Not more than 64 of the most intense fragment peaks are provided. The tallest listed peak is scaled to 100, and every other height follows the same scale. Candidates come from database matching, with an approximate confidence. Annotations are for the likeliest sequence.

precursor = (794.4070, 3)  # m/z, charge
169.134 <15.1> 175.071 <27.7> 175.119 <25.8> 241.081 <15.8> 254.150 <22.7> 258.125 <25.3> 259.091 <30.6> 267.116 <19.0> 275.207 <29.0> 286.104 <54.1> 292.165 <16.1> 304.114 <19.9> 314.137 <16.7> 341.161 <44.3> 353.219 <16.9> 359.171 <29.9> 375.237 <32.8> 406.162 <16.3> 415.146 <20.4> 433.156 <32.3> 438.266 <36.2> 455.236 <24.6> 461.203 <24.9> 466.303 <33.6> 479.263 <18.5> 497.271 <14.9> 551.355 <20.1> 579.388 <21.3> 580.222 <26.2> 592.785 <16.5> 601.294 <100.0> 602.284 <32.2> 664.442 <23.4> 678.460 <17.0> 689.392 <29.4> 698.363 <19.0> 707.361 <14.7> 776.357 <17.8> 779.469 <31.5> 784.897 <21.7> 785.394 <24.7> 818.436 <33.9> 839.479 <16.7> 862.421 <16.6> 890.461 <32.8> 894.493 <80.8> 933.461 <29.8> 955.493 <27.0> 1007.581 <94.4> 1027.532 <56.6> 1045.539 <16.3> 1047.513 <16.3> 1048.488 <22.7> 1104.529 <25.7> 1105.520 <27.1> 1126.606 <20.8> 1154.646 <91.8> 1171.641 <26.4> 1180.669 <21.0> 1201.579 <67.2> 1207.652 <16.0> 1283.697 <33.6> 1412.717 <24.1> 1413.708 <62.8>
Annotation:
- 776.357: y6+
- 1045.539: y9+ +GVI
- 1413.708: y13+
- 707.361: y13++
- 955.493: y19++
- 258.125: b2+ +AW
- 359.171: b3+ +T
- 1027.532: y9-H2O+
- 784.897: y15-NH3++
- 341.161: b3-H2O+
- 785.394: y15-NH3++ 13C
Interpretation: AWTIPVGATAPQ[Deamidated]AAGVIHTDFEK - 75%
Neutral mass: 2380.199 Da

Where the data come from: This sample is of Maribacter sp. MAR_2009_72 origin. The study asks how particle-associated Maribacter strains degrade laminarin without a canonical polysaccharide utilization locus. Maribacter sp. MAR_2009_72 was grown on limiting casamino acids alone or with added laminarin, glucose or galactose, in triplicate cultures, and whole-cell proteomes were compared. Recorded for this sample: strain: MAR_2009_72 (DSM 29384); material: cells; medium: HaHa_100V with 0.3 g/L casamino acids; treatment: galactose; dose: 2 g/L; time: harvest at OD600 0.25. Enzyme used for proteolysis: trypsin. The instrument was Q Exactive HF, and the fragmentation method was HCD.